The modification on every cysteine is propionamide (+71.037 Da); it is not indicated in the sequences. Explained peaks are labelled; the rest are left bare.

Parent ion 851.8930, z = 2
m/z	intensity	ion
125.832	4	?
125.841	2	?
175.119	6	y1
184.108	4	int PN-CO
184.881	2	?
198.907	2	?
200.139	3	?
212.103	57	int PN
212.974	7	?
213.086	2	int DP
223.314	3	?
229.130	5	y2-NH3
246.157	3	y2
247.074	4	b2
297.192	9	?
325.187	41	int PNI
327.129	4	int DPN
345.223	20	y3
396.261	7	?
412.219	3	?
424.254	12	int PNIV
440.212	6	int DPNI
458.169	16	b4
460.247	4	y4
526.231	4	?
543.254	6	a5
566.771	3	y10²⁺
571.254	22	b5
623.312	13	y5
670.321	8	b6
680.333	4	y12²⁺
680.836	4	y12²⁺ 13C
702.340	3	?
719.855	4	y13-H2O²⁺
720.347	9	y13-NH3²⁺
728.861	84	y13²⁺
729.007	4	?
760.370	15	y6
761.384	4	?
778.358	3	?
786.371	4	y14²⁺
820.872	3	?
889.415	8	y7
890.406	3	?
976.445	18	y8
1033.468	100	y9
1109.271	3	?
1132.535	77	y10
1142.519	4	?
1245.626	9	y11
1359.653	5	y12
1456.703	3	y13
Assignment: MDPNIVGSEHYDVAR (0.99)
Share of listed intensity explained: 89%; Bond coverage: 14 of 14; Precursor neutral mass: 1701.771 Da; Order not shown by the fragments: none

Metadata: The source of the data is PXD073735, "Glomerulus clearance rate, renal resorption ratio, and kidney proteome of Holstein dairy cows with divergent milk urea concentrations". Species of origin: Bos taurus. Recorded for this sample: strain: German Holstein; material: kidney cortex and medulla; medium: total mixed ration, 15% crude protein. Enzymatic digestion was performed using trypsin. Data were collected on Q Exactive HF.